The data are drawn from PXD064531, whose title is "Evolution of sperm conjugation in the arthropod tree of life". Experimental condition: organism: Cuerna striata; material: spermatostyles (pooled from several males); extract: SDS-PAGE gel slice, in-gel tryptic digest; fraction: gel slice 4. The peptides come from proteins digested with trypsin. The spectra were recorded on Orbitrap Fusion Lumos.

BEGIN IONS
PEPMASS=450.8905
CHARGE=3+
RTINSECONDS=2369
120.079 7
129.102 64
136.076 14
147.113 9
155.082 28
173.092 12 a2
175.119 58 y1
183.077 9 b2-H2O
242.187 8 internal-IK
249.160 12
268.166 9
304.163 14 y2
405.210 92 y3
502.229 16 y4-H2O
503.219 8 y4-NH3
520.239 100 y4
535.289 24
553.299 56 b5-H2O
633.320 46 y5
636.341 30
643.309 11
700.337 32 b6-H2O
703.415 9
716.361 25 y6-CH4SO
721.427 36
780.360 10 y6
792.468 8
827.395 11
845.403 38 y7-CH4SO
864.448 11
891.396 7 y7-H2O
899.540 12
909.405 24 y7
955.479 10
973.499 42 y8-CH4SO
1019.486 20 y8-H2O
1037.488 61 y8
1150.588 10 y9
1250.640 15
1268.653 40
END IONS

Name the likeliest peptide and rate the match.
EAIKEM[Oxidation]LDTER
How sure: 99%

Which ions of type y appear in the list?
y1, y2, y3, y4, y5, y6, y7, y8 and y9.

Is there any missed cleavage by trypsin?
The sequence shows 1: after K4.

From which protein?
Uncharacterized protein (g.15525, A0A1B6F860, Cuerna arida), residues 28 to 38.

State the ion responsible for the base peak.
m/z 520.239 = y4; the last 4 residues (DTER), charge 1+.